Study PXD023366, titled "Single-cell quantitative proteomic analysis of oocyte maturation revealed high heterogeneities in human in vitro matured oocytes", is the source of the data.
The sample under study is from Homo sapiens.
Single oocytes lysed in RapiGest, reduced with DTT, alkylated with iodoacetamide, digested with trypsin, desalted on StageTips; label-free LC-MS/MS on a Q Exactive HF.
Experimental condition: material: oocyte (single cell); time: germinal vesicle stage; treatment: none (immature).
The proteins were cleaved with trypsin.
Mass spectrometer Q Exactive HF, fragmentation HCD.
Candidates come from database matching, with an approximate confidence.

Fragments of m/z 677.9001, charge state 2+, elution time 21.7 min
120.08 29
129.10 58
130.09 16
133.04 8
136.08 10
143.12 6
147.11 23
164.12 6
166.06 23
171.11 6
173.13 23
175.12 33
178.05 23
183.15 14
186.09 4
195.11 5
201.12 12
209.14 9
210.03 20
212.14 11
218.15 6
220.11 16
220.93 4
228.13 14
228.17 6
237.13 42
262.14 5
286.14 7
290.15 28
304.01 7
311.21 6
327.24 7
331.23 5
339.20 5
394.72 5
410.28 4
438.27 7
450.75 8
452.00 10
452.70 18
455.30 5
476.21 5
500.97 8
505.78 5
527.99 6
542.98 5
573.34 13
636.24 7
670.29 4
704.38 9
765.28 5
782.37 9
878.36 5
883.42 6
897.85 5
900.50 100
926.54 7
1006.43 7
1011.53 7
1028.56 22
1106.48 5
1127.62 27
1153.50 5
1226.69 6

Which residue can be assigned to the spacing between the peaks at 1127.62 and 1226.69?
The gap amounts to 99.07; the matching residue is valine (V) at residue mass 99.07.

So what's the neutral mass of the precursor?
The expression (m/z − 1.00728) × 2 evaluates to 1353.786 Da.

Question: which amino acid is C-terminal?
Arginine [R].

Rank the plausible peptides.
KVVQPVMPTSLR - 99%

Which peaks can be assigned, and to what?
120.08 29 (?)
129.10 58 (?)
130.09 16 (?)
133.04 8 (?)
136.08 10 (?)
143.12 6 (?)
147.11 23 (?)
164.12 6 (?)
166.06 23 (?)
171.11 6 (?)
173.13 23 (?)
175.12 33 (y1+)
178.05 23 (?)
183.15 14 (?)
186.09 4 (?)
195.11 5 (?)
201.12 12 (?)
209.14 9 (?)
210.03 20 (?)
212.14 11 (?)
218.15 6 (?)
220.11 16 (?)
220.93 4 (?)
228.13 14 (?)
228.17 6 (b2+)
237.13 42 (?)
262.14 5 (?)
286.14 7 (int(PTS))
290.15 28 (?)
304.01 7 (?)
311.21 6 (?)
327.24 7 (b3+)
331.23 5 (?)
339.20 5 (?)
394.72 5 (?)
410.28 4 (?)
438.27 7 (b4-NH3+)
450.75 8 (y8++)
452.00 10 (?)
452.70 18 (?)
455.30 5 (b4+)
476.21 5 (?)
500.97 8 (?)
505.78 5 (y9-H2O++)
527.99 6 (?)
542.98 5 (?)
573.34 13 (y5+)
636.24 7 (?)
670.29 4 (?)
704.38 9 (y6+)
765.28 5 (?)
782.37 9 (?)
878.36 5 (?)
883.42 6 (?)
897.85 5 (?)
900.50 100 (y8+)
926.54 7 (?)
1006.43 7 (?)
1011.53 7 (y9-NH3+)
1028.56 22 (y9+)
1106.48 5 (?)
1127.62 27 (y10+)
1153.50 5 (?)
1226.69 6 (y11+)

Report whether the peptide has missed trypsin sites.
The chain stayed uncut after K1, which makes 1.